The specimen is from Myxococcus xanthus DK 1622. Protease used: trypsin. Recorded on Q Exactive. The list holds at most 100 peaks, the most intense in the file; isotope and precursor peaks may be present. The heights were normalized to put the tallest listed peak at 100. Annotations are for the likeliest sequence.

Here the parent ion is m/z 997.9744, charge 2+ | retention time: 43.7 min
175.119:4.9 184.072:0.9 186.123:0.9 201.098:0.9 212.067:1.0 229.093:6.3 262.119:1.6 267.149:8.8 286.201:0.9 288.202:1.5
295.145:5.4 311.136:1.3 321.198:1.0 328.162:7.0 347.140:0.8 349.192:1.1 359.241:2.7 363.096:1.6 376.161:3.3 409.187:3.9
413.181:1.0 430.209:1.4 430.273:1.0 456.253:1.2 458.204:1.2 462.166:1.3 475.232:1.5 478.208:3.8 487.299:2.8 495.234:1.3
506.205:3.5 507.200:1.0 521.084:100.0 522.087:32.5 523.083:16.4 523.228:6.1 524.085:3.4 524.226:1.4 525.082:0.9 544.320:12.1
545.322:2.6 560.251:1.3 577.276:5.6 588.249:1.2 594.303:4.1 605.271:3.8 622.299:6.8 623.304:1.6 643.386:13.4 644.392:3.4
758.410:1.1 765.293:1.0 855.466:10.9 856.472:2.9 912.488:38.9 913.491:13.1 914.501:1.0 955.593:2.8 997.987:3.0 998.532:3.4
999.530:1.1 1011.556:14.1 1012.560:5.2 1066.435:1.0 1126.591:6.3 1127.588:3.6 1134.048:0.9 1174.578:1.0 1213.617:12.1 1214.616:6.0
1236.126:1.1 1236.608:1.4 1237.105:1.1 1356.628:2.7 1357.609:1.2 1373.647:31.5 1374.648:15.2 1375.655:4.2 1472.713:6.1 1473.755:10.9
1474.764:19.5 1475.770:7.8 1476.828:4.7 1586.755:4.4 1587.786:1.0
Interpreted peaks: y1 = 175.119, internal-NN-CO = 201.098, internal-NN = 229.093, internal-FN = 262.119, a2 = 267.149, y2 = 288.202, b2 = 295.145, internal-NNV = 328.162, internal-VC(cam)S = 347.140, y3 = 359.241, internal-C(cam)SD = 363.096, internal-FNN = 376.161, b3 = 409.187, y4 = 430.273, internal-VC(cam)SD = 462.166, internal-FNNV = 475.232, y5 = 487.299, a4 = 495.234, b4-NH3 = 506.205, b4 = 523.228, y6 = 544.320, y6+i = 545.322, a5 = 594.303, b5-NH3 = 605.271, b5 = 622.299, b5+i = 623.304, y7 = 643.386, y7+i = 644.392, y8 = 758.410, y9 = 855.466, y9+i = 856.472, y10 = 912.488, y10+i = 913.491, y10+2i = 914.501, y11 = 1011.556, y11+i = 1012.560, b9-NH3 = 1066.435, y12 = 1126.591, y12+i = 1127.588, y13 = 1213.617, y13+i = 1214.616, y14-NH3 = 1356.628, y14 = 1373.647, y14+i = 1374.648, y14+2i = 1375.655, y15 = 1472.713, y16 = 1586.755
Best match: FFNNVC(cam)SDVGPDVGGAALR, 0.99
Formula: C86H131N25O28S
Calculated mass: 1993.9316 Da
Precursor mass error: +1.3 ppm
Explained intensity: 55%
Cleavages seen: 17 of 18
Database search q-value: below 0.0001
Neutral mass: 1993.934 Da
Order taken from the database: none